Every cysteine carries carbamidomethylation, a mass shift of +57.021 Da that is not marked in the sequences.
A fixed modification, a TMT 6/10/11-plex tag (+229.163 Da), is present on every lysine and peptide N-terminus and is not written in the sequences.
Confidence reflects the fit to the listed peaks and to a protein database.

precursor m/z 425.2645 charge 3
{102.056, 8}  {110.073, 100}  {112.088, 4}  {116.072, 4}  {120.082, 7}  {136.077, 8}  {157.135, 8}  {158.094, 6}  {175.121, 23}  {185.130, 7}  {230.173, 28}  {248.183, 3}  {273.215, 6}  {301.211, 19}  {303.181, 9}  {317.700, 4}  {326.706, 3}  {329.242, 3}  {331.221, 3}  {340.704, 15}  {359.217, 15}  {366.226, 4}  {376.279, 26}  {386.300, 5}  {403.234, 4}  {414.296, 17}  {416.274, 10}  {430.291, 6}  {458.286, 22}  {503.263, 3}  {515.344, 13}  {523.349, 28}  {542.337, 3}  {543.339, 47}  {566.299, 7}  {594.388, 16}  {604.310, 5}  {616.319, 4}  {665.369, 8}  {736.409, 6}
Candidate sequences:
1. ALEHAFK (0.99)
Calculated mass: 1272.7596 Da
Mass error: +9.5 ppm
Matched intensity: 66%
Backbone bonds with an ion: 6 of 6
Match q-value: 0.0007
Neutral mass: 1272.772 Da
Marked peaks:
* 102.056 = immonium E
* 110.073 = immonium H
* 120.082 = immonium F
* 230.173 = whole tag
* 273.215 = a1
* 301.211 = b1
* 340.704 = b4(2+)
* 366.226 = y4(2+)
* 376.279 = y1
* 386.300 = a2
* 414.296 = b2
* 515.344 = a3
* 523.349 = y2
* 543.339 = b3
* 594.388 = y3

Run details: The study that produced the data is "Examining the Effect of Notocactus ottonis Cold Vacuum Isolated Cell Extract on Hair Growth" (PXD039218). Experimental condition: organism: Mus musculus; material: skin; treatment: vehicle (propylene glycol, ethanol, water); time: 1 week; fraction: 4. Enzymatic digestion was performed using trypsin. MS2 spectra: HCD, acquired on Q Exactive.